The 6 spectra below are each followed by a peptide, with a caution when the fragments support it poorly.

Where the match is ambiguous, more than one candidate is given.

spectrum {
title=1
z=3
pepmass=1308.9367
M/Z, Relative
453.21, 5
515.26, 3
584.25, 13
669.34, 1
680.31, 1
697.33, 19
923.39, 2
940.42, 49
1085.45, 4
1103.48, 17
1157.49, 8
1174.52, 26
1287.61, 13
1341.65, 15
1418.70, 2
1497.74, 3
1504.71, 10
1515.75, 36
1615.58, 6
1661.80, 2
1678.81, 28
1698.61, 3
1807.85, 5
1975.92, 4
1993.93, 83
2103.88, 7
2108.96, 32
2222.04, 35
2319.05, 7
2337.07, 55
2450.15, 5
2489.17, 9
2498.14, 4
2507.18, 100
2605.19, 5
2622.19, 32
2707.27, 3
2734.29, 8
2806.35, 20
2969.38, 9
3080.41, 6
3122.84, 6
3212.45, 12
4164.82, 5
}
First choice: [Gln->pyro-Glu]-QVNQMINEYALDGIDIDW[Oxidation]EYPGSSASGITSRPQDR
Estimated confidence: high
Lower-ranked matches: n/a
Fragment assignments: 453.21 b4 | 515.26 y4 | 584.25 b5 | 669.34 a6 | 680.31 b6-17 | 697.33 b6 | 923.39 b8-17 | 940.42 b8 | 1103.48 b9 | 1157.49 b10-17 | 1174.52 b10 | 1287.61 b11 | 1418.70 y14 | 1497.74 y15-18 | 1515.75 y15 | 1661.80 y16-17 | 1678.81 y16 | 1807.85 y17

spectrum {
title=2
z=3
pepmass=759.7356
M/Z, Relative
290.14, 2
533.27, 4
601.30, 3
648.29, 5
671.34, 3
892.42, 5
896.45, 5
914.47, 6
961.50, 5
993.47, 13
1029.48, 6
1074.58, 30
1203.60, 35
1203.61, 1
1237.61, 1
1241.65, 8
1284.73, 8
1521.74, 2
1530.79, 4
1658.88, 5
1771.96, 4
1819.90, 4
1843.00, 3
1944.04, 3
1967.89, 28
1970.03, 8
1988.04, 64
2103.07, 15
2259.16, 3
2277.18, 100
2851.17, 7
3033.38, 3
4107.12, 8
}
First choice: FGETAIKDVLPITMIDKDDR
Estimated confidence: very high
Lower-ranked matches: n/a
Fragment assignments: 290.14 y2 | 533.27 y4 | 601.30 b6-18 | 648.29 y5 | 671.34 int PITMID | 892.42 y7 | 961.50 b9 | 993.47 y8 | 1074.58 b10 | 1203.60 y10 | 1284.73 b12 | 1530.79 y13 | 1658.88 y14 | 1771.96 y15 | 1843.00 y16 | 1944.04 y17 | 1970.03 b18-18 | 1988.04 b18 | 2103.07 b19 | 2277.18 prec

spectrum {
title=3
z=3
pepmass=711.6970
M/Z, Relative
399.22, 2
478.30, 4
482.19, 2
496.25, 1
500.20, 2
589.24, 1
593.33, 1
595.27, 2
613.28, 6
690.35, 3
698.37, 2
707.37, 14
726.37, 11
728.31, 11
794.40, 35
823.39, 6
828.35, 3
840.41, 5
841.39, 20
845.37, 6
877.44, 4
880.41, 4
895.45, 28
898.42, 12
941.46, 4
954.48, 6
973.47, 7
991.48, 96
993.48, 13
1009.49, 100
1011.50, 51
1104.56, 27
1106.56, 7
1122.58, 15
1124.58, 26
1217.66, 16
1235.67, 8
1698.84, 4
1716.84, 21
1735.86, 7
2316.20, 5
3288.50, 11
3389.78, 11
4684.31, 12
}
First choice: GLLDPSEGELINTSNDFAIK
Estimated confidence: moderate
Lower-ranked matches: GLLDPSEGELINTSNDFALK (very low)
Fragment assignments, taking the likeliest candidate: 399.22 b4 | 478.30 y4 | 496.25 y9-18(2+) | 500.20 int PSEGE | 593.33 y5 | 613.28 int PSEGEL | 690.35 y6-17 | 707.37 y6 | 794.40 y7 | 877.44 y8-18 | 880.41 b9-18 | 895.45 y8 | 898.42 b9 | 973.47 y18-17(2+) | 991.48 y9-18 | 1009.49 y9 | 1011.50 b10 | 1104.56 y10-18 | 1122.58 y10 | 1124.58 b11 | 1217.66 y11-18 | 1235.67 y11 | 1716.84 y16-18

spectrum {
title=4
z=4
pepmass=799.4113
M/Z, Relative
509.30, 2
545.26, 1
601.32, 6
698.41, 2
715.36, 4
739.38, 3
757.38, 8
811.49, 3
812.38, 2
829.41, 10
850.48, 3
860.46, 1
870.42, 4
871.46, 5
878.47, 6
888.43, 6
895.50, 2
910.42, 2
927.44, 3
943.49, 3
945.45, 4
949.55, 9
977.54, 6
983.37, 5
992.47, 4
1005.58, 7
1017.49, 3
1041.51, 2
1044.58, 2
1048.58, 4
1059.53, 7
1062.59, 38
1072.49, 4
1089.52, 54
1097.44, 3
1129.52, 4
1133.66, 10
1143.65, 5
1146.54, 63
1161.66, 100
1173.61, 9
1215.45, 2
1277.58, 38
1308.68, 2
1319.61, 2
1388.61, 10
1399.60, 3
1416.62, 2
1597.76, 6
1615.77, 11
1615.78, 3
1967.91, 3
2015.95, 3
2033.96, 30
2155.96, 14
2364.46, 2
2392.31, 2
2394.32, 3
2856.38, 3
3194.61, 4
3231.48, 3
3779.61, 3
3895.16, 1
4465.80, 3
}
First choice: AIVDSVLLGHGVPAYSPLQMGPYNNPDIEK
Estimated confidence: high
Lower-ranked matches: n/a
Fragment assignments: 545.26 y9(2+) | 601.32 y5 | 698.41 b7 | 715.36 y6 | 811.49 b8 | 812.38 y7-17 | 829.41 y7 | 895.50 b18(2+) | 992.47 y8 | 1005.58 b10 | 1017.49 y18(2+) | 1044.58 b11-18 | 1062.59 b11 | 1072.49 y9-17 | 1089.52 y9 | 1129.52 y10-17 | 1133.66 a12 | 1143.65 b12-18 | 1146.54 y10 | 1161.66 b12 | 1277.58 y11 | 1388.61 y12-17 | 1597.76 y14-18 | 1615.78 y14 | 2015.95 y18-18 | 2033.96 y18 | 3194.61 prec

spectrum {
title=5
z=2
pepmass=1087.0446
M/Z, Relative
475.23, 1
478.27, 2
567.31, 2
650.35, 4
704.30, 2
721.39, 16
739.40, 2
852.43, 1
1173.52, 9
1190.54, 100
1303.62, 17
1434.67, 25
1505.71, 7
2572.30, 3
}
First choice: [Gln->pyro-Glu]-QVVSVATAMIPFLENDDANR
Estimated confidence: high
Lower-ranked matches: n/a
Fragment assignments: 475.23 y4 | 478.27 b5-18 | 567.31 b6 | 650.35 b7-18 | 704.30 y6 | 721.39 b8-18 | 739.40 b8 | 852.43 b9-18 | 1173.52 y10-17 | 1190.54 y10 | 1303.62 y11 | 1434.67 y12 | 1505.71 y13

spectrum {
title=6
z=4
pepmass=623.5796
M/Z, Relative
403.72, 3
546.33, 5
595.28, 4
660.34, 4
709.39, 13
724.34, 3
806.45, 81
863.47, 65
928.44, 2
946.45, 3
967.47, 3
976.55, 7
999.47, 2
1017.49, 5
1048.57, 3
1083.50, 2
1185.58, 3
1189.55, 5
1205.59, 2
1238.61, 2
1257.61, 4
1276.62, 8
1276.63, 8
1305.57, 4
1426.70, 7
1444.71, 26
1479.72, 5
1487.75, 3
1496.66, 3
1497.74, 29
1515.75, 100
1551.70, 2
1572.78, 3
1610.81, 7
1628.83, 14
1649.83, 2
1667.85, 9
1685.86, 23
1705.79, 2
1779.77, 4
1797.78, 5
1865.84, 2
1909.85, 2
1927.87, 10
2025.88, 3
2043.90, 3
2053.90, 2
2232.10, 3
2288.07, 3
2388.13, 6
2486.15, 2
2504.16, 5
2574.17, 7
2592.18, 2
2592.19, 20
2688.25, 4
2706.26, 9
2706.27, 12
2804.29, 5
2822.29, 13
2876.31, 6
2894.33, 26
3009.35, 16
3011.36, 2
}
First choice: MKHEVIHTNDAPAALGPYSQAIK
Estimated confidence: high
Lower-ranked matches: n/a
Fragment assignments: 403.72 y7(2+) | 546.33 y5 | 660.34 int PYSQAI | 709.39 y6 | 806.45 y7 | 863.47 y8 | 976.55 y9 | 1205.59 b10 | 1276.62 b11 | 1426.70 b13-18 | 1444.71 b13 | 1487.75 a14 | 1497.74 b14-18 | 1515.75 b14 | 1610.81 b15-18 | 1628.83 b15 | 1667.85 b16-18 | 1685.86 b16 | 2232.10 b21

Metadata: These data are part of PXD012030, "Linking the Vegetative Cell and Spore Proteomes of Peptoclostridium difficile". Organism(s): Clostridioides difficile 630. Sample conditions: strain: 630; method: 15N metabolic labelling; ZIC-HILIC fractionation; nanoLC FT-ICR MS/MS. Protease for the digest: trypsin.